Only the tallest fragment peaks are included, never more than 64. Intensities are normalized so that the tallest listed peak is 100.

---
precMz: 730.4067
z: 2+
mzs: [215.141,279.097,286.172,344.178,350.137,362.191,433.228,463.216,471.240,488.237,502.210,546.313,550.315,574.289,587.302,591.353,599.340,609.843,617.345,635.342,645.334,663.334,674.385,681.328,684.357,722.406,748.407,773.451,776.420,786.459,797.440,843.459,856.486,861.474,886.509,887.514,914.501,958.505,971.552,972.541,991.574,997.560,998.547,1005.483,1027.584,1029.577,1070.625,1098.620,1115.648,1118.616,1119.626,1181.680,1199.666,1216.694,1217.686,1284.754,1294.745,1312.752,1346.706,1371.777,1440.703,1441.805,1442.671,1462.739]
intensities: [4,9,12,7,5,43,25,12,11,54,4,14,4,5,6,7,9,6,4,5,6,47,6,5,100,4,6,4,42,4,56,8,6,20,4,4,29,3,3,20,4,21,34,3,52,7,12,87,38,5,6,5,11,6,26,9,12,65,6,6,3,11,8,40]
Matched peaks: 215.141 a(2), 344.178 y(2)-H2O, 362.191 y(2), 433.228 y(3), 471.240 b(4), 546.313 y(4), 599.340 b(5), 617.345 y(5), 843.459 b(7), 861.474 y(7), 886.509 a(8), 887.514 a(8) 13C, 914.501 b(8), 971.552 y(8)-H2O, 972.541 y(8)-NH3, 1027.584 b(9), 1070.625 a(10), 1098.620 b(10), 1118.616 y(9), 1119.626 y(9) 13C, 1199.666 y(10)-H2O, 1217.686 y(10), 1284.754 a(11), 1294.745 b(11)-H2O, 1312.752 b(11), 1346.706 y(11)
Best hit: IEVEKPFAIAK[hydroxyisobutyryl]E (0.90)
Modifications: hydroxyisobutyrylation on K11
Formula: C68H110N14O21
Theoretical neutral mass: 1458.7970 Da
Intensity explained: 45%
Protein: Peptidyl-prolyl cis-trans isomerase B (Ppib, P24369)
Measured neutral mass: 1458.799 Da

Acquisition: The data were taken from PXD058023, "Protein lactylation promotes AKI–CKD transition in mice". The sample was sourced from Mus musculus. Sample details: material: kidney. Enzyme used for proteolysis: trypsin. MS/MS acquired on timsTOF Pro. The software merged each recognised isotope cluster into one peak at charge 1.